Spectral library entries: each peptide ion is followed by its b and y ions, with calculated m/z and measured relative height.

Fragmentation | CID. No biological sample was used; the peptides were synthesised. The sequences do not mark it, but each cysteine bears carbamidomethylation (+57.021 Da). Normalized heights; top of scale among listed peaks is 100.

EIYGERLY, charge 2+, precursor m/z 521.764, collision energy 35
182.0812 43 y1
243.1339 11 b2
295.1652 14 y2
400.7005 100 y6 2+
406.1973 3 b3
431.2269 50 b7 2+
451.2664 66 y3
580.3090 11 y4
592.2613 1 b5
637.3304 44 y5
748.3624 5 b6
800.3937 45 y6
861.4465 49 b7

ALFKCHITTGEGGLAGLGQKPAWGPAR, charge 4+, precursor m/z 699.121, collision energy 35
246.1561 2 y2
253.1320 4 b6 3+
293.6584 1 y5 2+
294.8363 2 y8 3+
310.6649 1 b5 2+
324.5092 4 b8 3+
329.1770 2 y6 2+
332.1969 1 b3
337.5225 4 y9 3+
343.2088 5 y3
356.5297 2 y10 3+
358.1918 2 b9 3+
377.7034 5 y7 2+
379.1943 10 b6 2+
394.2244 5 y11 3+
400.2303 7 y4
413.2315 10 y12 3+
420.2131 2 b11 3+
435.7364 17 b7 2+
436.9106 5 y13 3+
439.2203 2 b12 3+
441.7509 5 y8 2+
458.2274 4 b13 3+
460.2918 4 b4
474.6053 4 y14 3+
486.2602 19 b8 2+
493.6124 6 y15 3+
495.9221 5 b14 3+
505.7802 6 y9 2+
512.6196 5 y16 3+
519.6012 12 b15 3+
534.2909 23 y10 2+
536.7841 7 b9 2+
538.6083 5 b16 3+
555.6337 2 y17 3+
565.2948 14 b10 2+
574.6409 6 y18 3+
576.3030 6 b17 3+
586.3096 22 y5
590.8329 17 y11 2+
595.3102 18 b18 3+
608.3235 11 y19 3+
619.3436 33 y12 2+
620.3225 22 b5
629.8161 30 b11 2+
637.9963 16 b19 3+
642.0060 19 y20 3+
654.8622 48 y13 2+
657.3467 20 y6
658.3268 13 b12 2+
679.7007 19 y21 3+
680.6947 17 b20 3+
686.8375 67 b13 2+
711.4042 10 y14 2+
713.0456 7 b21 3+
725.3870 11 y22 3+
736.7247 10 b22 3+
739.9150 31 y15 2+
743.3796 25 b14 2+
754.3995 49 y7
757.3814 41 b6
768.4257 48 y16 2+
778.8981 23 b15 2+
798.7511 12 b23 3+
807.4089 19 b16 2+
817.7582 10 b24 3+
821.4289 28 y24 3+
832.9470 27 y17 2+
850.1091 20 b25 3+
861.4577 70 y18 2+
863.9509 16 b17 2+
870.4655 55 b7
873.7882 8 b26 3+
882.4944 10 y8
892.4616 10 b18 2+
908.1464 5 y26 3+
911.9816 78 y19 2+
956.4909 22 b19 2+
962.5054 100 y20 2+
971.5131 4 b8
1010.5530 2 y9
1019.0474 7 y21 2+
1020.5384 10 b20 2+
1067.5745 6 y10
1069.0648 2 b21 2+
1072.5608 4 b9
1104.5834 1 b22 2+
1129.5823 2 b10
1167.5922 2 y23 2+
1226.1337 2 b24 2+
1237.6801 2 y12
1274.6602 1 b25 2+

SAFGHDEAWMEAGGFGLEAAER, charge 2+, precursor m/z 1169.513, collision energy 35
375.1987 3 y3
446.2358 16 y4
500.2252 8 b5
575.2784 11 y5
615.2521 20 b6
666.7693 1 b12 2+
669.3113 2 y13 2+
688.3624 5 y6
744.2947 22 b7
745.3839 43 y7
762.3510 1 y14 2+
797.3250 14 b15 2+
797.8696 7 y15 2+
815.3318 40 b8
825.8357 3 b16 2+
862.3909 2 y16 2+
882.3777 3 b17 2+
892.4523 21 y8
919.9044 9 y17 2+
946.8990 2 b18 2+
949.4738 36 y9
988.4338 26 y18 2+
1001.4112 53 b9
1006.4952 88 y10
1016.9445 32 y19 2+
1017.9362 7 b20 2+
1077.5323 93 y11
1082.4575 3 b21 2+
1090.4788 51 y20 2+
1125.9973 10 y21 2+
1132.4517 46 b10
1206.5750 73 y12
1261.4943 53 b11
1332.5314 48 b12
1337.6155 100 y13
1389.5529 21 b13
1446.5743 13 b14
1523.6947 83 y14
1593.6427 21 b15
1594.7318 64 y15
1650.6642 4 b16
1723.7744 28 y16
1763.7483 9 b17
1838.8014 30 y17
1892.7908 11 b18
1963.8279 6 b19

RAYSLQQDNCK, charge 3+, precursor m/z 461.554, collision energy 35
228.1455 2 b2
239.6241 3 b4 2+
296.1661 26 b5 2+
307.1435 4 y2
332.6396 28 y5 2+
360.1954 92 b6 2+
391.2088 5 b3
396.6689 67 y6 2+
421.1864 14 y3
424.2247 44 b7 2+
453.2109 9 y7 2+
478.2408 25 b4
481.7382 10 b8 2+
496.7269 1 y8 2+
536.2133 43 y4
538.7596 6 b9 2+
578.2586 3 y9 2+
591.3250 91 b5
618.7750 10 b10 2+
664.2719 100 y5
719.3835 21 b6
792.3305 15 y6

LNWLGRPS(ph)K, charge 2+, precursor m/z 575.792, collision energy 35
414.2136 2 b3
462.2286 2 y7 2+
519.2501 1 y8 2+
527.2977 100 b4
567.2650 2 y4
624.2865 3 y5
737.3705 1 y6
740.4202 3 b6
923.4499 1 y7

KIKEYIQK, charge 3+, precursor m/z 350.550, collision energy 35
331.6972 33 b5 2+
388.2554 33 y3
404.7318 67 y6 2+
452.2686 50 b7 2+
461.2738 100 y7 2+

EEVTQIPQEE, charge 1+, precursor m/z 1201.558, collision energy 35
502.2144 100 y4
587.2672 2 b5
615.2985 17 y5
700.3512 67 b6
743.3570 2 y6
797.4039 2 b7
844.4047 2 y7
925.4625 9 b8
1054.5051 32 b9